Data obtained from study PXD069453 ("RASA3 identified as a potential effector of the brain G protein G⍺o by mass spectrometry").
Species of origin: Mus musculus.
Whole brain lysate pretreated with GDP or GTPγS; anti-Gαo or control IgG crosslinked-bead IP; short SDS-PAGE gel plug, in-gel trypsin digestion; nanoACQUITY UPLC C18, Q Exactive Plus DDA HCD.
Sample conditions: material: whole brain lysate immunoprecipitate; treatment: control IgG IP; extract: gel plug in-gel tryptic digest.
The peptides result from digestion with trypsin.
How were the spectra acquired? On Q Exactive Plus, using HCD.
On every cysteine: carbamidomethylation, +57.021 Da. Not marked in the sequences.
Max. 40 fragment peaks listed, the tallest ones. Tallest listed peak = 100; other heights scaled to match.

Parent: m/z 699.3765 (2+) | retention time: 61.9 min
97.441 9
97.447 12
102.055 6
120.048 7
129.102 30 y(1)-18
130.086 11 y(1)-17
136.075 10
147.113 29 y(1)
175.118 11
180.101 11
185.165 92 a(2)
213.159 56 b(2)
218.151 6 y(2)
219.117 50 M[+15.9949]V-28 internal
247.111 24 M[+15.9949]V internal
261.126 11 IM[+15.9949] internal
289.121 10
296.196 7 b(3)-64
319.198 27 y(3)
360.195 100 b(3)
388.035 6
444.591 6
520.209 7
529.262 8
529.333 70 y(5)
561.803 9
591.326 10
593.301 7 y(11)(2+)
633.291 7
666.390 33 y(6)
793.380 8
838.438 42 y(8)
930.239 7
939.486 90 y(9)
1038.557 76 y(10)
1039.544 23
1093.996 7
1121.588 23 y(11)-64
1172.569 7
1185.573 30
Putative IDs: {"VIM[+15.9949]VTGDHPITAK": "99%"}
Modifications: oxidation on M3; Molecular formula: C61H104N16O19S; Precursor mass error: +0.0 ppm; Matched intensity: 79%; Bond coverage: 9 of 12; Observed mass: 1396.738 Da; Stretches of unproven order: V1-I2, G6-D7, P9-I10